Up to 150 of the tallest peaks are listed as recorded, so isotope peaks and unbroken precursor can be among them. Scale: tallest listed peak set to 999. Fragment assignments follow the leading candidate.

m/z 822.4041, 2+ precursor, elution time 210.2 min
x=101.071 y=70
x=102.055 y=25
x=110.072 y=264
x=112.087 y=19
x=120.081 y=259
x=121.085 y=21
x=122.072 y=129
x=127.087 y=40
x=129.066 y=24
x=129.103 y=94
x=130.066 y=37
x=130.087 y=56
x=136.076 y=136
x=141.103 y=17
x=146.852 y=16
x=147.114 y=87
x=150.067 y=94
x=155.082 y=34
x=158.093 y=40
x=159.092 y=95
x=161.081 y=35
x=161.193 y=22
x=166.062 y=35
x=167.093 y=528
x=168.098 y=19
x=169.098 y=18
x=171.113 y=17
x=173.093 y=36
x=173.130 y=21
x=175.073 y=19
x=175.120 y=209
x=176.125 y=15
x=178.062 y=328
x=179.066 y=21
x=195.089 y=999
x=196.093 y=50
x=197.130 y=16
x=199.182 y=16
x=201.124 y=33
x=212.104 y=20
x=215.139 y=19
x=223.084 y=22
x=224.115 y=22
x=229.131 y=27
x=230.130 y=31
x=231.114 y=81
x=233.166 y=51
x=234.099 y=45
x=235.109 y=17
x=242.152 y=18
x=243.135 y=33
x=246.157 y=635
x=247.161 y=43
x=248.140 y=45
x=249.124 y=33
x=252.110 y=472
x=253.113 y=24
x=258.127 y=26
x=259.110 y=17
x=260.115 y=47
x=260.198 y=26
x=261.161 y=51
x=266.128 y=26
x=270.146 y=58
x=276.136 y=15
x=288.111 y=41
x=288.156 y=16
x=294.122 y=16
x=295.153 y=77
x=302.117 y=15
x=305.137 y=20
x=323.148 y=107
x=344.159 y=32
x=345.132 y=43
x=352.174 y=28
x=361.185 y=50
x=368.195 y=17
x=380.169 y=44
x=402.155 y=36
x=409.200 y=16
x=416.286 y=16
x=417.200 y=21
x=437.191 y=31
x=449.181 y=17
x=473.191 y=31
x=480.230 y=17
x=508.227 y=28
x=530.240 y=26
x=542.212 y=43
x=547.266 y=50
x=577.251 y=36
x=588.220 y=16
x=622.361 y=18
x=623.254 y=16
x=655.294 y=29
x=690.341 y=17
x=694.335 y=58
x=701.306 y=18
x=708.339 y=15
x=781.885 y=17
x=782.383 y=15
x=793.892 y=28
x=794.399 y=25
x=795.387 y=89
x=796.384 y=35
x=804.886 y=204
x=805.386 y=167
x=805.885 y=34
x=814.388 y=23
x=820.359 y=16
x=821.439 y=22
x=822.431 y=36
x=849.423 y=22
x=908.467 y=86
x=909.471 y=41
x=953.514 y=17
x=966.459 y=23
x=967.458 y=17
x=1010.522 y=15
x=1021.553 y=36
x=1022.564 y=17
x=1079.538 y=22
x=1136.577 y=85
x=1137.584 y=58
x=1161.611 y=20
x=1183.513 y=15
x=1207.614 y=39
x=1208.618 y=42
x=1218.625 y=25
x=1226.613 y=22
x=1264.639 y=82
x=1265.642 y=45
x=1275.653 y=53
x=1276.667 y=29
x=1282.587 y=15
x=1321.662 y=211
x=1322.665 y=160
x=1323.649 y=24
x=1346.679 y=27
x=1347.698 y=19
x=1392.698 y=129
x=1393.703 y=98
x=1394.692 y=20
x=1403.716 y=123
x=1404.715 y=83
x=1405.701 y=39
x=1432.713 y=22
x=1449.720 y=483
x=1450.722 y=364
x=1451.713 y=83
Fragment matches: int(GA-CO) 101.071, immonium H 110.072, immonium R-NH3 112.087, immonium F 120.081, immonium F iso1 121.085, int(GA) 129.066, y1-NH3 158.093, immonium W 159.092, a2 167.093, a2 iso1 168.098, y1 175.120, y1 iso1 176.125, b2 195.089, b2 iso1 196.093, int(LT-H2O) 197.130, int(LT) 215.139, a3 224.115, y2-NH3 229.131, int(TF-H2O) 231.114, b3-H2O 234.099, y2 246.157, y2 iso1 247.161, int(TF) 249.124, b3 252.110, b3 iso1 253.113, int(HGA) 266.128, a4 295.153, int(WD) 302.117, b4-H2O 305.137, b4 323.148, y3-NH3 344.159, a5 352.174, y3 361.185, b5 380.169, b6 437.191, int(FWD) 449.181, a7 480.230, b7 508.227, y4-NH3 530.240, y4 547.266, b8 623.254, y5 694.335, y15++ 793.892, y15++ iso1 794.399, y6 795.387, y6 iso1 796.384, b10 849.423, y7 908.467, y7 iso1 909.471, y8 1021.553, y8 iso1 1022.564, b12-H2O 1079.538, y9 1136.577, y9 iso1 1137.584, y10 1207.614, y10 iso1 1208.618, y11 1264.639, y11 iso1 1265.642, y12 1321.662, y12 iso1 1322.665, y13 1392.698, y13 iso1 1393.703, y14 1449.720, y14 iso1 1450.722, y14 iso2 1451.713
Proposed sequence: GHGAGGAS[+27.9949]ILTFWDAR
Confidence: 90%
Calculated monoisotopic mass: 1642.7852 Da | Precursor error: +5.1 ppm | Matched intensity: 67% | Cleavages seen: 15 of 15

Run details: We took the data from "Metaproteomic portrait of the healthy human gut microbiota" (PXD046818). Re-analysis of ten public label-free fecal metaproteomics datasets from healthy adults across several countries, aiming to define core and variable gut microbial functions and taxon contributions to metabolic pathways. Results are rank-based or averaged across datasets because preparation and analytical methods differ. The sample: organism: human gut metagenome; material: feces; clinical group: healthy. Protease: trypsin. Spectra from orbitrap, fragmentation method HCD.